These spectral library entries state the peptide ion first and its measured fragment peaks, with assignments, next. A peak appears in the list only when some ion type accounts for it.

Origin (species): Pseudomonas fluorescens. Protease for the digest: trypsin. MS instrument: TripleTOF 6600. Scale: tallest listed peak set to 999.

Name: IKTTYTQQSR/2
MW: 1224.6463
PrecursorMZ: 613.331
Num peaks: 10
84.08 13 imm(K-17)
86.10 15 imm(L/I)
242.19 74 b2
518.27 17 y4
619.32 91 y5
782.38 129 y6
883.43 267 y7
966.46 112 y8-18
984.48 999 y8
1112.57 40 y9
ID confidence: 0.99

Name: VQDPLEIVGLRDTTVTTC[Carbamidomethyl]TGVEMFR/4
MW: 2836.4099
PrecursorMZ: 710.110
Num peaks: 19
86.10 678 imm(L/I)
120.08 254 imm(F)
175.12 89 y1
228.14 214 b2
343.16 74 b3
453.23 70 y3
582.27 416 y4
681.33 92 y5
682.34 138 b6
738.36 999 y6
795.43 104 b7
821.40 65 y7-18
839.40 459 y7
869.47 125 b16^2+
935.46 66 y16-17^2+
999.44 415 y8
1100.49 93 y9
1190.60 74 y21-18^2+
1201.55 92 y10
ID confidence: 0.99